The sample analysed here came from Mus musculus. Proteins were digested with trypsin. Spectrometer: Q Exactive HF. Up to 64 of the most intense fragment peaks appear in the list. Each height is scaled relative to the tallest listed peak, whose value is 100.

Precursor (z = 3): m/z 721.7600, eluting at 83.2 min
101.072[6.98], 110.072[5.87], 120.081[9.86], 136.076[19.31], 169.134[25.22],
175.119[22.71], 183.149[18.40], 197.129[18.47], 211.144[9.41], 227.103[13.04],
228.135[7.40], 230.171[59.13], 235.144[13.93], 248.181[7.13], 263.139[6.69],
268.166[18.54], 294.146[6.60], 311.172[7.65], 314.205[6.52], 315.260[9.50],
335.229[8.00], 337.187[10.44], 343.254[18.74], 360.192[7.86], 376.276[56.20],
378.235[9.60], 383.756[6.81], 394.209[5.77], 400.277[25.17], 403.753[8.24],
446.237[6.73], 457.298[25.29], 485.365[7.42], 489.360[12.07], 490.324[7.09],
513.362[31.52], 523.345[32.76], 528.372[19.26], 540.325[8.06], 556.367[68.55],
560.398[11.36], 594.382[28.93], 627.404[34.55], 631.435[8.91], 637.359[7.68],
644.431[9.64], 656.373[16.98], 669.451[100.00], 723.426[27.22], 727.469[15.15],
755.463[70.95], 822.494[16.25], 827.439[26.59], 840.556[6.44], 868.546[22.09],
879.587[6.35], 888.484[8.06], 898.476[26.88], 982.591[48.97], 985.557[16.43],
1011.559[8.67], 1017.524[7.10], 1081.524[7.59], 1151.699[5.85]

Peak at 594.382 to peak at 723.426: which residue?
The spacing comes out at 129.044. That corresponds to glutamate (E), residue mass 129.043.

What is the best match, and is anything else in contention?
1. (tmt)-LGINQINPVYVEAFK(tmt) (prob. 99%)

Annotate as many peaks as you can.
101.072 immonium Q, 120.081 immonium F, 136.076 immonium Y, 230.171 tag ion, 311.172 int. NPV, 315.260 a1, 343.254 b1, 360.192 int. PVY, 376.276 y1, 400.277 b2, 485.365 a3, 513.362 b3, 523.345 y2, 594.382 y3, 627.404 b4, 723.426 y4, 727.469 a5, 755.463 b5, 822.494 y5, 840.556 a6, 868.546 b6, 982.591 b7, 985.557 y6
Likely also present: (tmt)-LFM(ox)WEEPEVQAALK(tmt)/3 at m/z 722.40, with 489.360 y2, 490.324 b2, 560.398 y3, 631.435 y4, 637.359 b3, 1081.524 b6